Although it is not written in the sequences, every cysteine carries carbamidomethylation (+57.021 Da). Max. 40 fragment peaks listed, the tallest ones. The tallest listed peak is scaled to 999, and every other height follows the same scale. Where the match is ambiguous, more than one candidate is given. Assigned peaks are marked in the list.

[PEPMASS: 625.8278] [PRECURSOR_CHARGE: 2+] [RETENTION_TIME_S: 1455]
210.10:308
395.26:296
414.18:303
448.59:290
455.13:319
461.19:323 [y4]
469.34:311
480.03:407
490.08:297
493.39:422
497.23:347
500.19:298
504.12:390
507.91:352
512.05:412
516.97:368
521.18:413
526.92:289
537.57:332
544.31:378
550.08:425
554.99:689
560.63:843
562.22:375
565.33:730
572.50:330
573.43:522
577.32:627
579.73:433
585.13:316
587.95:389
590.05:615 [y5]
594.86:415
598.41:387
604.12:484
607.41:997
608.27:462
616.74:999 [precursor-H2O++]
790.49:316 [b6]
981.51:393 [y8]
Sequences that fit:
1) LRDYIEGQTR (high)
Formula: C53H87N17O18 | Monoisotopic mass: 1249.6415 Da | Explained intensity: 15% | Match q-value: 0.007 | Observed mass: 1249.641 Da | Order taken from the database: L1-R2, D3-I5, G7-R10

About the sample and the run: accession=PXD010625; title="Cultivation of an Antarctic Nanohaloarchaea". Conditions of this sample: run type: fraction series; organism: Candidatus Nanohaloarchaeum antarcticus with Halorubrum lacusprofundi (enrichment co-culture); material: cells (whole cell protein extract); extract: SDS-PAGE gel slice, in-gel trypsin digest; fraction: gel slice above 315 kDa. The protease here was trypsin. Mass spectrometer used: Orbitrap Fusion Lumos. Fragment m/z values are accurate only to about 0.5.